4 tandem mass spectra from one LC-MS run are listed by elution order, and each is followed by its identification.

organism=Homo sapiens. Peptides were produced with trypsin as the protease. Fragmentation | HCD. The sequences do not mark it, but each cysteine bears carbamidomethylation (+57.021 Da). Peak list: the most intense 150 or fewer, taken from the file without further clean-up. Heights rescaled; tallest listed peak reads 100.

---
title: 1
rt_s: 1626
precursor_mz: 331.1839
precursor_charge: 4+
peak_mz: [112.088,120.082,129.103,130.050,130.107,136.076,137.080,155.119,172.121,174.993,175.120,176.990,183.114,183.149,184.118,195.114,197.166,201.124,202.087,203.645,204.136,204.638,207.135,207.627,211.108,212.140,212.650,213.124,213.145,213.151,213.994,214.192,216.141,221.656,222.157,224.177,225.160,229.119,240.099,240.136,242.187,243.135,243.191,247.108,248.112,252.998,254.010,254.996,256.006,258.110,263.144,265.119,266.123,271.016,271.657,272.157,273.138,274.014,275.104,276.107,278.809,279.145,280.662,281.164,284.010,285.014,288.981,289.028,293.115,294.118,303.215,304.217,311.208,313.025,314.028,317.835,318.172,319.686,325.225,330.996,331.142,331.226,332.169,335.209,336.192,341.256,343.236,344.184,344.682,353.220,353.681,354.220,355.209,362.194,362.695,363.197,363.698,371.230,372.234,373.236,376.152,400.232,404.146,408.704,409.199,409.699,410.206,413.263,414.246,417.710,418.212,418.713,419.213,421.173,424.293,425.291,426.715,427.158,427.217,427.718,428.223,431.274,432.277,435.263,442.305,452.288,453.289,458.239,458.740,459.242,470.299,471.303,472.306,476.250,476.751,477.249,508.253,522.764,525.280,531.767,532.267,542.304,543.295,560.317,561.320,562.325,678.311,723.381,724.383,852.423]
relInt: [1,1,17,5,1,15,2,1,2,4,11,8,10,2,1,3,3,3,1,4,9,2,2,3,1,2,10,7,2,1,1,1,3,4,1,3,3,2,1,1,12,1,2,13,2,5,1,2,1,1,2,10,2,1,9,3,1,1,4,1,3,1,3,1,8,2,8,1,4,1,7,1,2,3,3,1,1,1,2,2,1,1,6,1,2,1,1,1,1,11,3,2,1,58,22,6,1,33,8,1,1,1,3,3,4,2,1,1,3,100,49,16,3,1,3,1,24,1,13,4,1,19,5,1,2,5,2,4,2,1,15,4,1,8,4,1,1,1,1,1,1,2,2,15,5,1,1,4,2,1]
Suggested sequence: KLEVEYEQKR
Conf.: very high
Other candidates: none
Ions assigned: 417.710 [y6-H2O++], 362.194 [y5++], 418.212 [y6-H2O++ isotope], 371.230 [b3], 426.715 [y6++], 362.695 [y5++ isotope], 431.274 [y3], 418.713 [y6-H2O++ 2nd isotope], 560.317 [y4], 470.299 [b4], 136.076 [imm(Y)], 427.217 [y6++ isotope], 242.187 [b2], 175.120 [y1], 353.220 [b3-H2O], 265.119 [internal EY-CO], 271.657 [y4-H2O++], 372.234 [b3 isotope], 476.250 [y7++], 303.215 [y2], 363.197 [y5++ 2nd isotope], 452.288 [b4-H2O], 561.320 [y4 isotope], 432.277 [y3 isotope], 471.303 [b4 isotope], 275.104 [internal EY-H2O], 723.381 [y5], 293.115 [internal EY], 427.718 [y6++ 2nd isotope], 476.751 [y7++ isotope], 419.213 [y6-H2O++ 3rd isotope], 224.177 [b2-H2O], 225.160 [b2-NH3], 216.141 [y3++], 207.627 [y3-NH3++], 353.681 [y5-NH3++], 414.246 [y3-NH3], 280.662 [y4++], 201.124 [internal EV-CO], 272.157 [y4-H2O++ isotope], 229.119 [internal EV], 442.305 [a4], 266.123 [internal EY-CO isotope], 543.295 [y4-NH3], 453.289 [b4-H2O isotope], 724.383 [y5 isotope], 243.191 [b2 isotope], 542.304 [y4-H2O], 137.080 [imm(Y) isotope], 428.223 [y6++ 3rd isotope], 317.835 [y7+++], 477.249 [y7++ 2nd isotope], 531.767 [y8-H2O++], 304.217 [y2 isotope], 343.236 [a3], 852.423 [y6], 373.236 [b3 2nd isotope], 472.306 [b4 2nd isotope], 294.118 [internal EY isotope], 363.698 [y5++ 3rd isotope], 532.267 [y8-H2O++ isotope], 413.263 [y3-H2O], 211.108 [internal EV-H2O], 318.172 [y7+++ isotope], 258.110 [internal EQ], 562.325 [y4 2nd isotope], 243.135 [internal LE], 276.107 [internal EY-H2O isotope], 214.192 [a2], 240.099 [internal EQ-H2O], 112.088 [imm(R-NH3)], 421.173 [internal YEQ], 281.164 [y4++ isotope]

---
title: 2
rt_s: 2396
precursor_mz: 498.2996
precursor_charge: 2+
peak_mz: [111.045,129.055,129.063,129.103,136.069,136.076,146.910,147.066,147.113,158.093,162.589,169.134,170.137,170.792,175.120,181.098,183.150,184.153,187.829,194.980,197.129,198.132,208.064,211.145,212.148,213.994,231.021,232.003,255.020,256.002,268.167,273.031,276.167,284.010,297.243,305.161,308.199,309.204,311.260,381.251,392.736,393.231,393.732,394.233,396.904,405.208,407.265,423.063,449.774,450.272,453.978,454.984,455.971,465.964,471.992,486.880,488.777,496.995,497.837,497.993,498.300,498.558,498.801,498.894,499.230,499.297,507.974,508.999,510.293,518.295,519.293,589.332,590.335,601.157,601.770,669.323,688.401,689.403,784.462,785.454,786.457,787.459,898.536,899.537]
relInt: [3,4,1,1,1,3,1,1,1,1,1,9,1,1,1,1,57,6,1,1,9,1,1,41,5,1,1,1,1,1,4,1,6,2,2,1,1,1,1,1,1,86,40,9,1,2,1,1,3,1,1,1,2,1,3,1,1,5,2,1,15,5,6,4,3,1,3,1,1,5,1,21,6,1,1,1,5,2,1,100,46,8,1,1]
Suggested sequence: PLPVALQ(+0.98)TR
Conf.: very high
Other candidates: none
Ions assigned: 785.454 [y7], 393.231 [y7++], 183.150 [a2], 786.457 [y7 isotope], 211.145 [b2], 393.732 [y7++ isotope], 589.332 [y5], 498.300 [prec++], 394.233 [y7++ 2nd isotope], 169.134 [internal PV-CO], 197.129 [internal PV], 787.459 [y7 2nd isotope], 498.801 [prec++ isotope], 276.167 [y2], 184.153 [a2 isotope], 590.335 [y5 isotope], 688.401 [y6], 518.295 [y4], 212.148 [b2 isotope], 268.167 [internal PVA], 449.774 [y8++], 689.403 [y6 isotope], 405.208 [y3], 308.199 [b3], 898.536 [y8], 198.132 [internal PV isotope], 499.297 [prec++ 2nd isotope], 450.272 [y8++ isotope], 407.265 [b4], 899.537 [y8 isotope], 175.120 [y1], 510.293 [internal PVALQ(+0.98)], 170.137 [internal PV-CO isotope], 381.251 [internal LPVA], 158.093 [y1-NH3]

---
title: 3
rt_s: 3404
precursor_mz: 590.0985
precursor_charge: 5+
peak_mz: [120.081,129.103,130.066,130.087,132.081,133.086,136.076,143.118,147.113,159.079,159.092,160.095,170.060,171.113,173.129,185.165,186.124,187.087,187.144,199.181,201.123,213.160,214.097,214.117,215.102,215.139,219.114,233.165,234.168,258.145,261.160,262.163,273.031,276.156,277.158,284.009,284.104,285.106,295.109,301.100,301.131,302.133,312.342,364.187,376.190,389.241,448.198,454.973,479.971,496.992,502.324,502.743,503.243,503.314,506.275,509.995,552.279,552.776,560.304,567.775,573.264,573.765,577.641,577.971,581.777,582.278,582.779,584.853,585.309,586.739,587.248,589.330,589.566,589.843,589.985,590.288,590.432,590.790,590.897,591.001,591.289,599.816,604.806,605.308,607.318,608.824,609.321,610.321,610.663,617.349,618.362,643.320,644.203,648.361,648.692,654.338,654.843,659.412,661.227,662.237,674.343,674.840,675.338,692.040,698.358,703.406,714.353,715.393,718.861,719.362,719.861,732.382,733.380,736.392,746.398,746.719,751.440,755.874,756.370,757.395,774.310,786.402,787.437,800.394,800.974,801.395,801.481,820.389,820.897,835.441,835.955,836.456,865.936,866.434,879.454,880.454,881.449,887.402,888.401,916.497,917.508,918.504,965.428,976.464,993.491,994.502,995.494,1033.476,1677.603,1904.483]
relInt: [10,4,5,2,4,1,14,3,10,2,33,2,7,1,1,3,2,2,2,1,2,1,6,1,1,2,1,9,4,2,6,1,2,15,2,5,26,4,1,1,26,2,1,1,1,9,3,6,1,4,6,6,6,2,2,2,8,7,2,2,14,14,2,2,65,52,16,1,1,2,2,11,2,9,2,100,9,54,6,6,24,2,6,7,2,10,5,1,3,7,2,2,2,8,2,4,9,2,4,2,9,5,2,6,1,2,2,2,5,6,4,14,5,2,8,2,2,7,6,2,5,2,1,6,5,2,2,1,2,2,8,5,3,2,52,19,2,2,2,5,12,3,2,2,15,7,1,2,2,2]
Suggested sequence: HKDVLKWGDEVEYMLVSFDHENKK
Conf.: high
Other candidates: none
Ions assigned: 159.092 [imm(W)], 136.076 [imm(Y)], 147.113 [y1], 608.824 [y10++], 120.081 [imm(F)], 674.343 [y11++], 552.279 [y9++], 605.308 [b10++ isotope], 552.776 [y9++ isotope], 755.874 [y12++], 800.394 [b13++], 604.806 [b10++], 502.743 [y8++], 756.370 [y12++ isotope], 719.362 [b12++ isotope], 503.243 [y8++ isotope], 718.861 [b12++], 609.321 [y10++ isotope], 674.840 [y11++ isotope], 129.103 [y1-H2O], 654.338 [b11++], 719.861 [b12++ 2nd isotope], 675.338 [y11++ 2nd isotope], 820.897 [y13++ isotope], 130.087 [y1-NH3], 599.816 [y10-H2O++], 160.095 [imm(W) isotope], 820.389 [y13++]

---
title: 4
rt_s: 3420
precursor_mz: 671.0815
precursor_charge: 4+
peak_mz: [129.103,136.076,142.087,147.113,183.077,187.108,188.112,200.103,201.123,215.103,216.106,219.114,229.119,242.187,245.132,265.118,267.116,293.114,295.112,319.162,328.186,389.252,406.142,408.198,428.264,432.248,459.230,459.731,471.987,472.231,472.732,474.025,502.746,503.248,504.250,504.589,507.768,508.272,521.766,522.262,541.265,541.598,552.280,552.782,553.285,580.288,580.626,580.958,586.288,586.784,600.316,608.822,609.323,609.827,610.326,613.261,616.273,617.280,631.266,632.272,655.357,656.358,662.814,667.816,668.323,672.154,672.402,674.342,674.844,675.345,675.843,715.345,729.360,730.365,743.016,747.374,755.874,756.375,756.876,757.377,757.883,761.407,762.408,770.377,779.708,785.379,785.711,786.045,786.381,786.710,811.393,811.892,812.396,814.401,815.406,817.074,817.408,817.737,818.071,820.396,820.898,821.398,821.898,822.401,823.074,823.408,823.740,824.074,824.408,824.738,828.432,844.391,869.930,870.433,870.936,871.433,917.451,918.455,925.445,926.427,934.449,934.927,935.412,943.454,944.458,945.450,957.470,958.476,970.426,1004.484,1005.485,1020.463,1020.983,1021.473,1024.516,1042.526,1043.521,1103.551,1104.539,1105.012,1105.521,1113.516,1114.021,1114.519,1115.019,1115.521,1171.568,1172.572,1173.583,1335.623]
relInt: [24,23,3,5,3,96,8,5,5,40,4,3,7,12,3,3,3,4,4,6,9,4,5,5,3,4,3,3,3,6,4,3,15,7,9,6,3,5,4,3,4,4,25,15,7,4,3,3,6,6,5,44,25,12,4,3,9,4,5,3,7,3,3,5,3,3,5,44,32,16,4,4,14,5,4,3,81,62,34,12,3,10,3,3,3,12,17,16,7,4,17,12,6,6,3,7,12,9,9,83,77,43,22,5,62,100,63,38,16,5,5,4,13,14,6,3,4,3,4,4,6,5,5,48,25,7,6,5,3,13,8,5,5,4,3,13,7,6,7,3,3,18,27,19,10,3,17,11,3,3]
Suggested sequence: DVLKWGDEVEYMLVSFDHENKK
Conf.: very high
Other candidates: none
Ions assigned: 823.408 [y20+++ isotope], 187.108 [a2], 820.396 [y13++], 755.874 [y12++], 820.898 [y13++ isotope], 823.740 [y20+++ 2nd isotope], 756.375 [y12++ isotope], 823.074 [y20+++], 943.454 [b8], 674.342 [y11++], 608.822 [y10++], 821.398 [y13++ 2nd isotope], 215.103 [b2], 824.074 [y20+++ 3rd isotope], 756.876 [y12++ 2nd isotope], 674.844 [y11++ isotope], 1114.021 [y18++ isotope], 609.323 [y10++ isotope], 552.280 [y9++], 944.458 [b8 isotope], 129.103 [y1-H2O], 136.076 [imm(Y)], 821.898 [y13++ 3rd isotope], 1114.519 [y18++ 2nd isotope], 1113.516 [y18++], 1171.568 [b10], 785.711 [y19+++ isotope], 811.393 [y13-H2O++], 786.045 [y19+++ 2nd isotope], 675.345 [y11++ 2nd isotope], 502.746 [y8++], 552.782 [y9++ isotope], 870.433 [y14++ isotope], 1004.484 [y8], 869.930 [y14++], 1042.526 [b9], 757.377 [y12++ 3rd isotope], 242.187 [internal LK], 811.892 [y13-H2O++ isotope], 609.827 [y10++ 2nd isotope], 785.379 [y19+++], 1172.572 [b10 isotope], 1115.019 [y18++ 3rd isotope], 504.250 [y12+++], 328.186 [b3], 188.112 [a2 isotope], 1005.485 [y8 isotope], 655.357 [y5], 503.248 [y8++ isotope], 786.381 [y19+++ 3rd isotope], 1043.521 [b9 isotope], 229.119 [internal EV], 553.285 [y9++ 2nd isotope], 504.589 [y12+++ isotope], 934.449 [y15++], 472.231 [b8++], 870.936 [y14++ 2nd isotope], 1103.551 [y9], 586.784 [b10++ isotope], 812.396 [y13-H2O++ 2nd isotope], 586.288 [b10++], 408.198 [internal YML], 147.113 [y1], 201.123 [internal EV-CO], 667.816 [b11++], 675.843 [y11++ 3rd isotope], 295.112 [internal YM], 389.252 [y3], 580.288 [y14+++], 521.766 [b9++], 926.427 [b8-NH3], 293.114 [internal EY], 917.451 [y7], 472.732 [b8++ isotope], 925.445 [b8-H2O], 216.106 [b2 isotope], 610.326 [y10++ 3rd isotope], 1173.583 [b10 2nd isotope], 459.230 [y7++], 871.433 [y14++ 3rd isotope], 1105.521 [y18-NH3++ isotope], 267.116 [internal YM-CO], 265.118 [internal EY-CO], 428.264 [internal LKW], 770.377 [y6], 580.958 [y14+++ 2nd isotope], 580.626 [y14+++ isotope], 668.323 [b11++ isotope], 656.358 [y5 isotope], 1024.516 [b9-H2O], 918.455 [y7 isotope], 459.731 [y7++ isotope], 1105.012 [y18-NH3++], 245.132 [internal ML]